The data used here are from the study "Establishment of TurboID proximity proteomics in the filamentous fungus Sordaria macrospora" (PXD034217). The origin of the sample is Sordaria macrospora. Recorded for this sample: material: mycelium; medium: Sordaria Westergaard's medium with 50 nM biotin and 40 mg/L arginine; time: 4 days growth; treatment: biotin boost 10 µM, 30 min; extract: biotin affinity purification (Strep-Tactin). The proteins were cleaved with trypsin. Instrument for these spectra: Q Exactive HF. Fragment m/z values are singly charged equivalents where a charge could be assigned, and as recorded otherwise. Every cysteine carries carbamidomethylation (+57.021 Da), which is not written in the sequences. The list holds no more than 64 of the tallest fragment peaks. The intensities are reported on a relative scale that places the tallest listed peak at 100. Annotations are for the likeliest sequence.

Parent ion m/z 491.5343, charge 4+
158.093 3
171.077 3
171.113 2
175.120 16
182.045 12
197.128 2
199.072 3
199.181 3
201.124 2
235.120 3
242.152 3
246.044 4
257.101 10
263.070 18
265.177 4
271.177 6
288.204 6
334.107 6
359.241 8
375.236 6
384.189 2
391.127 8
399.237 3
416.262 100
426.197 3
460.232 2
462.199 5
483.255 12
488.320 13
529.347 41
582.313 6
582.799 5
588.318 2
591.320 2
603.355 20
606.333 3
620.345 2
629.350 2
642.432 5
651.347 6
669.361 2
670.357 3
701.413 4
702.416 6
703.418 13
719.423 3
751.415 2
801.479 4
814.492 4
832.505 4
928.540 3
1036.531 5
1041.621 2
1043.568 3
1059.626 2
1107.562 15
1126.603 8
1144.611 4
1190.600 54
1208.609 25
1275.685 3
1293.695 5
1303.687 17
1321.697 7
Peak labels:
* 175.12 = y(1)
* 288.20 = y(2)
* 359.24 = y(3)
* 416.26 = y(4)
* 529.35 = y(5)
* 265.18 = y(5)²⁺
* 642.43 = y(6)
* 263.07 = b(2)
* 334.11 = b(3)
* 391.13 = b(4)
* 1036.53 = b(10)
* 1107.56 = b(11)
* 1208.61 = b(12)
* 1321.70 = b(13)
* 158.09 = y(1)-NH3
* 271.18 = y(2)-NH3
* 399.24 = y(4)-NH3
* 199.07 = b(2)-CH4SO
* 426.20 = b(5)-CH4SO
* 1043.57 = b(11)-CH4SO
* 1144.61 = b(12)-CH4SO
* 1190.60 = b(12)-H2O
* 1303.69 = b(13)-H2O
* 1293.70 = a(13)
* 171.11 = internal IG
* 235.12 = internal PH
* 242.15 = internal IGA
Call: DM[+15.9949]AGVLKPHAATLLIGAIR
P(correct): 0.99
Could also be: none
PTMs: oxidation on M2
Share of listed intensity explained: 67%
Bond coverage: 12 of 18
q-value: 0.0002
From protein: Pyruvate carboxylase (SMACR_05967, A0A8S8ZUM7)
Location: 714-732
Taxon: Sordaria macrospora
Order not fixed by the main ion series: D1-M2, V5-A10